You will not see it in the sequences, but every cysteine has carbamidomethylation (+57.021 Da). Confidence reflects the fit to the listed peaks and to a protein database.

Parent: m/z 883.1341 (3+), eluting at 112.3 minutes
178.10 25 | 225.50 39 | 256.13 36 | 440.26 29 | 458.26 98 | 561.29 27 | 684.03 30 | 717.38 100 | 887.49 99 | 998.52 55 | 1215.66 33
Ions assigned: 256.13 (b3-H2O) | 440.26 (b5-H2O) | 458.26 (b5) | 561.29 (y5) | 717.38 (y7) | 887.49 (y9) | 998.52 (y10-NH3) | 1215.66 (y12)
Putative IDs:
1) SSVIAIFIASEENASIQGIGVDALDK (prob. 60%)
2) anything else (prob. 40%)

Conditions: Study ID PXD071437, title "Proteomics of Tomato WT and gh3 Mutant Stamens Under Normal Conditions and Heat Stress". The sample material stems from Solanum lycopersicum. Sample conditions: strain: Micro-Tom; material: stamens from 10 mm floral buds. Enzyme used for proteolysis: trypsin. Data were collected on Q Exactive.